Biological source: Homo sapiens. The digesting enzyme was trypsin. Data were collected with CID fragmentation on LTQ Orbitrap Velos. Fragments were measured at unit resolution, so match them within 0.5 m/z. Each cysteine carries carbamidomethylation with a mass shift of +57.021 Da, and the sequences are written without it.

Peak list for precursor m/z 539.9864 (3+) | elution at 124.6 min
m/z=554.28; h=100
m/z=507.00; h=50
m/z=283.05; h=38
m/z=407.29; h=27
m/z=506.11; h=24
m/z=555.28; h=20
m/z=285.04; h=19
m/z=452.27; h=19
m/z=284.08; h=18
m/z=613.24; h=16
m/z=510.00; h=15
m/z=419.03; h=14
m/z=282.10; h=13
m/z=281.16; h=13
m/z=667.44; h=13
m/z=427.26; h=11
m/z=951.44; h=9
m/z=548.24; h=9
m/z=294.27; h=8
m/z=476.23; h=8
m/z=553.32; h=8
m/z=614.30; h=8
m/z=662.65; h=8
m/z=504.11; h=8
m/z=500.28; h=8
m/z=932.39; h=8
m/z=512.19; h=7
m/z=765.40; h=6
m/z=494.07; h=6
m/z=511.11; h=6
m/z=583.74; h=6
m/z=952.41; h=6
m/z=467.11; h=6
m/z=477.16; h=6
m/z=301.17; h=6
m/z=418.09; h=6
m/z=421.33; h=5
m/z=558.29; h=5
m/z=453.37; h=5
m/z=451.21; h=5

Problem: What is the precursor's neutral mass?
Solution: First m/z − 1.00728, then × 3: 1616.937 Da.

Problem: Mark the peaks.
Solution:
294.27 y2
407.29 y3
554.28 y4
667.44 y5
427.26 y6 2+
583.74 y9 2+
452.27 b4
553.32 b5
765.40 b7
951.44 b8
453.37 b4 isotope
555.28 y4 isotope
952.41 b8 isotope

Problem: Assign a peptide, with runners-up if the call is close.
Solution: K[+4.0251]VGYTPDWIFLLR[+6.0201] (very strong, 99%)